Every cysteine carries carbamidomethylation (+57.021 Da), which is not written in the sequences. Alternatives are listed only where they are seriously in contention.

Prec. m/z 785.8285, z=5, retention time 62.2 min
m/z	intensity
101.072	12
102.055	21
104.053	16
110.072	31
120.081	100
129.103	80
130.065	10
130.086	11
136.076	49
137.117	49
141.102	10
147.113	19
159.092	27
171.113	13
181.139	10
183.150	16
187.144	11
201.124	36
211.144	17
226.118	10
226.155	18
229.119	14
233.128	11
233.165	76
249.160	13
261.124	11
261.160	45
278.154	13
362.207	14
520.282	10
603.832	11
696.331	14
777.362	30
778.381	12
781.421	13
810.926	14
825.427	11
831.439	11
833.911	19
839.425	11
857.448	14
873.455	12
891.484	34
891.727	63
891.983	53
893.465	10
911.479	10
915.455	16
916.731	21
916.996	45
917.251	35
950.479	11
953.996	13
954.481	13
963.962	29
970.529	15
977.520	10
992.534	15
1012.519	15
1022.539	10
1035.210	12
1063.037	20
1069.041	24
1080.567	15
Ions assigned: {"147.113": "y1 +K", "278.154": "y2 +M", "520.282": "y4 +EL", "777.362": "y14++", "833.911": "y15++ +I", "915.455": "y16++ +Y", "963.962": "y17++ +P", "1069.041": "y19++ +PI", "911.479": "y24+++", "954.481": "y25+++ +E", "1080.567": "y28+++ +HQI", "261.160": "b2 +IF", "362.207": "b3 +T", "129.103": "y1-H2O", "130.086": "y1-NH3", "261.124": "y2-NH3", "233.165": "a2", "101.072": "imm(Q)", "102.055": "imm(E)", "104.053": "imm(M)", "110.072": "imm(H)", "120.081": "imm(F)", "136.076": "imm(Y)"}
Suggested sequence: IFTPLLHQIELEKPKPIPYIYGSRGPTEADELMK via the M+1 peak, 90%
PTMs: none | Theoretical neutral mass: 3923.0907 Da | Backbone bonds with an ion: 13 of 33 | Protein: Glucose-6-phosphate 1-dehydrogenase (G6PD, P11413) | Location: 464-497 | Neutral mass: 3924.106 Da (M+1 peak) | Stretches of unproven order: I1-F2, P4-L6, H7-I9, L11-K15, P16-I17, Y21-D30, E31-L32

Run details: The sample is from Homo sapiens. Conditions of this sample: material: cell lysate; method: SILAC, Q Exactive; silac pair: MCF-10A vs MCF-7. The peptides come from proteins digested with trypsin. Note that fragmentation was by HCD.